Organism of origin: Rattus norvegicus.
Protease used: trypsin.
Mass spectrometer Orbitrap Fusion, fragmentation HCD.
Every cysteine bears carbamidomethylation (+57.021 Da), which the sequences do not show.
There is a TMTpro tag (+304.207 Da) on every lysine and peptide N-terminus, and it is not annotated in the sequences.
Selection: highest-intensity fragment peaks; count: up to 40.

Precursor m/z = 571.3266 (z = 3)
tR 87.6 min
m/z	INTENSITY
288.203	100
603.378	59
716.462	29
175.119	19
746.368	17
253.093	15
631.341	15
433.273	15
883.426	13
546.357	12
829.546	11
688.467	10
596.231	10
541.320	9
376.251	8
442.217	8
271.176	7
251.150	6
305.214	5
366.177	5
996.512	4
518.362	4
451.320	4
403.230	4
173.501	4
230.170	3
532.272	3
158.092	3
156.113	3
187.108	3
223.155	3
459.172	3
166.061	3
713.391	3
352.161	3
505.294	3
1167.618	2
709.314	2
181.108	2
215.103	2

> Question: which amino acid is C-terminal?
R (arginine).

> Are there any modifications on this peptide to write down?
No, nothing to report.

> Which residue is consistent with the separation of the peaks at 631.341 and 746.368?
The gap is 115.027, which matches aspartate (D), residue mass 115.027.

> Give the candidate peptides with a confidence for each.
AGLGILHDVEDIR
Est. probability: 99%

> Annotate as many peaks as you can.
| m/z | ion |
|---|---|
| 158.092 | y1-NH3 |
| 175.119 | y1 |
| 187.108 | int DV-CO |
| 215.103 | int DV |
| 223.155 | int LH-CO |
| 251.150 | int LH |
| 253.093 | int HD |
| 271.176 | y2-NH3 |
| 288.203 | y2 |
| 305.214 | intact tag |
| 352.161 | int HDV |
| 366.177 | int LHD |
| 376.251 | b1 |
| 403.230 | y3 |
| 433.273 | b2 |
| 442.217 | y7 2+ |
| 459.172 | int DVED |
| 518.362 | a3 |
| 532.272 | y4 |
| 541.320 | b8 2+ |
| 546.357 | b3 |
| 603.378 | b4 |
| 631.341 | y5 |
| 688.467 | a5 |
| 716.462 | b5 |
| 746.368 | y6 |
| 829.546 | b6 |
| 883.426 | y7 |
| 996.512 | y8 |

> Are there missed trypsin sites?
There are none.

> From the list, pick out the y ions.
y1, y2, y3, y4, y5, y6, y7 and y8.